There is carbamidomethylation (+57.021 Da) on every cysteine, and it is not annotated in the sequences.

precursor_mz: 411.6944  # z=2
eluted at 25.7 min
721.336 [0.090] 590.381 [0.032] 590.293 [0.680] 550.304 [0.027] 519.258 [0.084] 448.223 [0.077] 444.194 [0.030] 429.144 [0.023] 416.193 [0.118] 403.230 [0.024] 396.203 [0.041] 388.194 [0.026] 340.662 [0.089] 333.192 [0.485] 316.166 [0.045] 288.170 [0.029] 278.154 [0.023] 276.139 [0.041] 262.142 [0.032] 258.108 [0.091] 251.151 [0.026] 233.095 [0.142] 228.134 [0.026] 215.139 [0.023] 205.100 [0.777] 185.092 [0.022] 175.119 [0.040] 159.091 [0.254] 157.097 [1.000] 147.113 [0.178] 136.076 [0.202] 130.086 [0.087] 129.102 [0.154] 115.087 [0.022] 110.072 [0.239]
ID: TMAADWK (confidence 99%)
PTMs: none; Monoisotopic mass: 821.3742 Da; Error: +0.1 ppm; Backbone bonds with an ion: 6 of 6
Annotation:
| m/z | ion |
|---|---|
| 147.113 | y1 |
| 333.192 | y2 |
| 448.223 | y3 |
| 519.258 | y4 |
| 590.293 | y5 |
| 721.336 | y6 |
| 233.095 | b2 |
| 129.102 | y1-H2O |
| 130.086 | y1-NH3 |
| 316.166 | y2-NH3 |
| 205.100 | a2 |
| 276.139 | a3 |
| 258.108 | internal AAD |
| 159.091 | imm. W |

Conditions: Sample conditions: organism: Medusavirus; material: purified virus particles; extract: whole virion proteins, tryptic digest; genome: AP018495. Protein cleavage by trypsin. The instrument in this experiment was Q Exactive Plus.